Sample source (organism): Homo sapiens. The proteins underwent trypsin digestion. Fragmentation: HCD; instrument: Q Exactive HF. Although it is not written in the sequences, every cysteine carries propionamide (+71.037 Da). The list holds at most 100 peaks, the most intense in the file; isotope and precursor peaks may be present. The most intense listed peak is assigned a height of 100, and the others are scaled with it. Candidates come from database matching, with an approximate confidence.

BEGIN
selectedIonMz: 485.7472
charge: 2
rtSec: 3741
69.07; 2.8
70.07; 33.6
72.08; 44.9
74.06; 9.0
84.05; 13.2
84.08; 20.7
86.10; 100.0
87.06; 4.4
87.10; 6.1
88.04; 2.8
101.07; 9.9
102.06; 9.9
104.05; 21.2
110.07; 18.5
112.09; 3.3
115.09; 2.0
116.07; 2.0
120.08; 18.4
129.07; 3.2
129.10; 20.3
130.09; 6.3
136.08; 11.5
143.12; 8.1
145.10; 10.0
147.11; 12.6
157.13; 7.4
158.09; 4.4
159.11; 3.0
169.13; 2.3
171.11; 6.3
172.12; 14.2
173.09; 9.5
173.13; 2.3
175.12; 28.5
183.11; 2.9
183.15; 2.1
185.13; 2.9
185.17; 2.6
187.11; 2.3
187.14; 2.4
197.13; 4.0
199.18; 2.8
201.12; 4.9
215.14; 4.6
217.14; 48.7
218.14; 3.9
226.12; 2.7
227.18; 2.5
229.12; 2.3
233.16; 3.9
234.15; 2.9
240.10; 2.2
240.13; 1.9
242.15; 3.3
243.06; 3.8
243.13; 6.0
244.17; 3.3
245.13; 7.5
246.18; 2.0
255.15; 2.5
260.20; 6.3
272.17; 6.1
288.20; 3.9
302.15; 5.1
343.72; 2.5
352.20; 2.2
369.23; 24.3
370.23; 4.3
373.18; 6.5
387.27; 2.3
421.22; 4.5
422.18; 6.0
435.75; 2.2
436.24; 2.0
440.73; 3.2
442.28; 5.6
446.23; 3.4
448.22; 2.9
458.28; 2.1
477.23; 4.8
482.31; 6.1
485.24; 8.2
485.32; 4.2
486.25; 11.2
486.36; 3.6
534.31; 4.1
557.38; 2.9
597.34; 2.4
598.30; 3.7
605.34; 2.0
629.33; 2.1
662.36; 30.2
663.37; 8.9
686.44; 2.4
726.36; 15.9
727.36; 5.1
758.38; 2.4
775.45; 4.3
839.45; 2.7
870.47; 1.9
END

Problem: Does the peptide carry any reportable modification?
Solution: Yes: oxidation on M7.

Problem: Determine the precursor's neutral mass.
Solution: Using (m/z − 1.00728) × 2, the mass is 969.480 Da.

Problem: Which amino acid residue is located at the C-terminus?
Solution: The residue is arginine (R).

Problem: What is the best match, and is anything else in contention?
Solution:
- MLGALYM(ox)R	0.98

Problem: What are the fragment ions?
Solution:
| m/z | ion |
|---|---|
| 86.10 | immonium L/I |
| 217.14 | a2 |
| 662.36 | y6-CH4SO |
| 175.12 | y1 |
| 104.05 | immonium M |
| 726.36 | y6 |
| 136.08 | immonium Y |
| 663.37 | y6-CH4SO M+1 |
| 245.13 | b2 |
| 87.10 | immonium L/I M+1 |
| 302.15 | b3 |
| 727.36 | y6 M+1 |
| 421.22 | y3-CH4SO |
| 158.09 | y1-NH3 |
| 775.45 | y7-CH4SO |
| 534.31 | y4-CH4SO |
| 218.14 | a2 M+1 |
| 598.30 | y4 |
| 242.15 | int. LGA |
| 112.09 | immonium R-NH3 |
| 839.45 | y7 |
| 605.34 | y5-CH4SO |

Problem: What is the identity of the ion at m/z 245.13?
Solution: m/z: 245.13 | Ion: b2 | Description: the first 2 residues (ML), charge 1+